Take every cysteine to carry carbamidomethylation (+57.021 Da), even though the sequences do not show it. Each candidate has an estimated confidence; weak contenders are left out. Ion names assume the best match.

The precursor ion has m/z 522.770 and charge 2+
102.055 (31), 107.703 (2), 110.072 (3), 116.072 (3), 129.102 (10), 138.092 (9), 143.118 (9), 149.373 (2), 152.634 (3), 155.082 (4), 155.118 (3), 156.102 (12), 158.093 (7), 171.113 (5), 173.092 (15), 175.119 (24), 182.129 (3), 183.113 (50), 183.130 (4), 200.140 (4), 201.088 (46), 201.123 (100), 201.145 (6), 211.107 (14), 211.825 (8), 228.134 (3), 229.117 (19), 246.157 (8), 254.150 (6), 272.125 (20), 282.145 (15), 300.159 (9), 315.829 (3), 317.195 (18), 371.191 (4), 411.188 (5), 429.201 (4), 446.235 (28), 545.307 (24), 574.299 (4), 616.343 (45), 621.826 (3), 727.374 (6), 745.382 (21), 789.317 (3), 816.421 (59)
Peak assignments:
175.12  y1
246.16  y2
317.20  y3
446.24  y4
545.31  y5
616.34  y6
745.38  y7
816.42  y8
229.12  b2
300.16  b3
429.20  b4
158.09  y1-NH3
727.37  y7-H2O
211.11  b2-H2O
282.15  b3-H2O
411.19  b4-H2O
102.06  a1
201.12  a2
143.12  internal-VA-CO
171.11  internal-VA
173.09  internal-AQ(deam)-CO
201.09  internal-AQ(deam)
272.13  internal-AQ(deam)A
371.19  internal-VAQ(deam)A
Proposed peptide: EVAQ(deam)AVEAAR, 99%
Calculated mass: 1043.5247 Da | Explained intensity: 78% | Backbone bonds with an ion: 8 of 9 | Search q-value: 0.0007 | Protein match: Fumarate hydratase (PHG177, Q7WXF7) | Organism: Cupriavidus necator | Precursor neutral mass: 1043.525 Da

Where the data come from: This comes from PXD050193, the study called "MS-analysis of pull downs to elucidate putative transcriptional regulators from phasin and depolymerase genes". The sample was prepared from Cupriavidus necator H16. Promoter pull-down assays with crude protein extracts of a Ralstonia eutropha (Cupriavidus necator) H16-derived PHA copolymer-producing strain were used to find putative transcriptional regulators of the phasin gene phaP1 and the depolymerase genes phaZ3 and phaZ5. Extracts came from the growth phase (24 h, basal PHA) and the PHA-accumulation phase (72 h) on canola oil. Sample details: strain: Re2058/pCB113 (derived from H16); material: promoter pull-down eluate from crude protein extract; medium: mineral salts medium with canola oil and urea; treatment: promoter DNA pull-down. Proteins were cut into peptides with trypsin. Data acquired on Q Exactive HF. Fragments with a clear isotope pattern were recalculated as singly charged ions.